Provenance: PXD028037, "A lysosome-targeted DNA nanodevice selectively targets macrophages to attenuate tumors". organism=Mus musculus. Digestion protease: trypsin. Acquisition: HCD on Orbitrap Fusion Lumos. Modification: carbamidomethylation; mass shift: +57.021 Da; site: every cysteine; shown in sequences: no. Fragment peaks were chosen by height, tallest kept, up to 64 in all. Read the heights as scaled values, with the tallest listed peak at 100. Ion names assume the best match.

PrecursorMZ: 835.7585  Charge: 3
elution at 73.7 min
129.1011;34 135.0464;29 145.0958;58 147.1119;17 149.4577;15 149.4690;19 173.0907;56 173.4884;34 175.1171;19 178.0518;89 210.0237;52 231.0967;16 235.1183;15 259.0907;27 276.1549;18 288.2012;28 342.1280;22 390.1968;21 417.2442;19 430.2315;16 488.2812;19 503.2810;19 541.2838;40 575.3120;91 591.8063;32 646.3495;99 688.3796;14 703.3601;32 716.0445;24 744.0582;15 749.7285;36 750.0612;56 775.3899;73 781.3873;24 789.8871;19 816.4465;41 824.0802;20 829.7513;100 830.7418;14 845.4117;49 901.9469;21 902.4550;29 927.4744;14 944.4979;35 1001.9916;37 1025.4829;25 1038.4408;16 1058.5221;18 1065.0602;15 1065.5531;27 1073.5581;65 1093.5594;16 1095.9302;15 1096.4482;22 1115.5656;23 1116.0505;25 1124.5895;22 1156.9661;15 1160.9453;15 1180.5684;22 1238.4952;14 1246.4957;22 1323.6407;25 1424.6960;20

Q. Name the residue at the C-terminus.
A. K, that is, lysine.

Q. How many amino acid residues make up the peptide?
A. Number of residues: 22.

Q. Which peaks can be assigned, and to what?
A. 147.1119: y1; 276.1549: y2; 390.1968: y3; 503.2810: y4; 703.3601: y6; 816.4465: y7; 944.4979: y8; 541.2838: y9++; 591.8063: y10++; 1073.5581: y19++; 716.0445: y19+++; 749.7285: y20+++; 259.0907: b2; 1093.5594: b10; 1323.6407: b12; 1424.6960: b13; 781.3873: b14++; 845.4117: b15++; 901.9469: b16++; 1001.9916: b18++; 1058.5221: b19++; 1115.5656: b20++; 129.1011: y1-H2O; 927.4744: y8-NH3; 1065.0602: y19-NH3++; 342.1280: b3-H2O; 231.0967: a2; 829.7513: precursor-H2O+++; 750.0612: y20+++ isotope; 902.4550: b16++ isotope; 1065.5531: y19-NH3++ isotope

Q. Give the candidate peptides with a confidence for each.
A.
* EETPGQRPVVTETHQLAELNEK 0.99